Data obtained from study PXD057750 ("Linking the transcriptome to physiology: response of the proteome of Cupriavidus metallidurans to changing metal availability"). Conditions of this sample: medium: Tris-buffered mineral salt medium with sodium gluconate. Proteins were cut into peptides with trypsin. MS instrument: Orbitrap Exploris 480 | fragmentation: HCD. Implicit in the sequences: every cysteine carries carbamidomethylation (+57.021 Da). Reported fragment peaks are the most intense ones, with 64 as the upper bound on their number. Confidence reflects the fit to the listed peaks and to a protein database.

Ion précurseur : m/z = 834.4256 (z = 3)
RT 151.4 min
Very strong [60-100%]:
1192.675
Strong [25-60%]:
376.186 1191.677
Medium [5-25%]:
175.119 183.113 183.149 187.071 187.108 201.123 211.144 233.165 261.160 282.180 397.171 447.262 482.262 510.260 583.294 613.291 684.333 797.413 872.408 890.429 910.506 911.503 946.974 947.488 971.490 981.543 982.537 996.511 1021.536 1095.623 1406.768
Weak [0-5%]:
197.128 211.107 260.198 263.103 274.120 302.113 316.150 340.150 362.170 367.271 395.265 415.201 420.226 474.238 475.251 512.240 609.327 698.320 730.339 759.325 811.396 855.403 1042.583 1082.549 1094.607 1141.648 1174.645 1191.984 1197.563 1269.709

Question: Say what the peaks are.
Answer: y2+ +LK at 260.198, y3+ +C at 420.226, y4+ +Y at 583.294, y5+ +D at 698.320, y6+ +L at 811.396, y8+ +PI at 1021.536, y15++ at 890.429, y16++ +L at 946.974, y17++ +V at 996.511, y21+++ at 797.413, b2+ +[Gln->pyro-Glu]-QV at 211.107, b3+ +E at 340.150, b4+ +G at 397.171, b5+ +L at 510.260, b6+ +V at 609.327, a2+ at 183.113, a5+ at 482.262

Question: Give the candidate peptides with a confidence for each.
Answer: [Gln->pyro-Glu]-QVEGLVLATAERDDPILDYCLK
Match confidence: almost certain, 99%
Not ruled out: n/a